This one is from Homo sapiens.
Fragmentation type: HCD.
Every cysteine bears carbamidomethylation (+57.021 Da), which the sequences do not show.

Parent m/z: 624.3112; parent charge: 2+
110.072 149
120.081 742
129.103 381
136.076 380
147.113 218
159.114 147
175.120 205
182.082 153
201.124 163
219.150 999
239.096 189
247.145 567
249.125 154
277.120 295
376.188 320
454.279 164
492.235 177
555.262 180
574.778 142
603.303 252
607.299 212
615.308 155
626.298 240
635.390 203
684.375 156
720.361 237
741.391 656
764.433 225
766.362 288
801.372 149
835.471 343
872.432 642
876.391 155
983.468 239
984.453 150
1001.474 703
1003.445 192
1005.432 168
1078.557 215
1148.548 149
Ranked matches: {"VFEMGTELGHK": "99%"}
Mods: none; Formula: C55H86N14O17S; Theoretical neutral mass: 1246.6016 Da; Mass error: +5.0 ppm; Explained intensity: 62%; Bonds covered: 7 of 10; Protein: Antizyme inhibitor 2 (AZIN2, Q96A70); Location: 219-229; Taxon: Homo sapiens; Precursor neutral mass: 1246.608 Da
Fragment ions:
110.072 149 imm(H)
120.081 742 imm(F)
129.103 381 y(1)-H2O
136.076 380 none
147.113 218 y(1)
159.114 147 none
175.120 205 none
182.082 153 none
201.124 163 none
219.150 999 a(2)
239.096 189 none
247.145 567 b(2)
249.125 154 internal-FE-CO
277.120 295 internal-FE
376.188 320 b(3)
454.279 164 y(4)
492.235 177 y(9)-H2O^2
555.262 180 none
574.778 142 y(10)^2
603.303 252 none
607.299 212 none
615.308 155 precursor-H2O^2
626.298 240 none
635.390 203 none
684.375 156 y(6)
720.361 237 none
741.391 656 y(7)
764.433 225 none
766.362 288 none
801.372 149 none
835.471 343 none
872.432 642 y(8)
876.391 155 none
983.468 239 y(9)-H2O
984.453 150 y(9)-NH3
1001.474 703 y(9)
1003.445 192 none
1005.432 168 none
1078.557 215 none
1148.548 149 y(10)